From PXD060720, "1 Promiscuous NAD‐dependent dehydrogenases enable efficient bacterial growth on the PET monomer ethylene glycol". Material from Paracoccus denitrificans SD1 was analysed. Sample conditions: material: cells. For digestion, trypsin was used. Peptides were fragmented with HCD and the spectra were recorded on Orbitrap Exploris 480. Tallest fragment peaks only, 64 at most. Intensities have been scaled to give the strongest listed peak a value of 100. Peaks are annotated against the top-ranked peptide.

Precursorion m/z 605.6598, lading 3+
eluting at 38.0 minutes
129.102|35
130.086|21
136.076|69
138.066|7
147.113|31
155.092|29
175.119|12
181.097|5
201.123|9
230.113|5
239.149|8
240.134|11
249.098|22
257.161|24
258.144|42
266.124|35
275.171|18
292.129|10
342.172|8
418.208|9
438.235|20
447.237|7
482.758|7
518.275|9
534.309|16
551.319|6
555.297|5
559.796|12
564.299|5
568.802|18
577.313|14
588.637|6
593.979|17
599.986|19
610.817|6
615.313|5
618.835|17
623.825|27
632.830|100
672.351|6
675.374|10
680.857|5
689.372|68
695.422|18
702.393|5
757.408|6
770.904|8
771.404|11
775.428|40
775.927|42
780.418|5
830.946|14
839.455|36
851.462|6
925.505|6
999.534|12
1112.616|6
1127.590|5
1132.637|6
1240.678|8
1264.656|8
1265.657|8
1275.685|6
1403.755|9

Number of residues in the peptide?
The peptide has 15 residues.

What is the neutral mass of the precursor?
1813.958 Da, from (m/z − 1.00728) × 3.

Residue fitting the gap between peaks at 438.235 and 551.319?
Difference 113.084, in line with leucine or isoleucine (L/I) (residue mass 113.084).

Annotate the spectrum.
  147.113 y1 +K
  275.171 y2 +Q
  438.235 y3 +Y
  551.319 y4 +L
  780.418 y6 +TQ
  851.462 y7 +A
  1132.637 y10 +PLA
  775.428 y13++ +FNR
  839.455 y14++ +Q
  266.124 b2 +HQ
  342.172 b5++ +FNR
  447.237 b7++ +PL
  482.758 b8++ +A
  518.275 b9++ +A
  568.802 b10++ +T
  1264.656 b11 +Q
  632.830 b11++
  689.372 b12++ +L
  770.904 b13++ +Y
  129.102 y1-H2O
  130.086 y1-NH3
  257.161 y2-H2O
  258.144 y2-NH3
  830.946 y14-NH3++
  249.098 b2-NH3
  559.796 b10-H2O++
  623.825 b11-H2O++
  680.857 b12-NH3++
  599.986 prec-NH3+++
  230.113 internal-TQ
  292.129 internal-YQ
  136.076 imm(Y)
  771.404 b13++ 13C
  775.927 y13++ 13C
  1265.657 b11 13C

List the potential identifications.
HQFNRPLAATQLYQK
Conf.: 0.99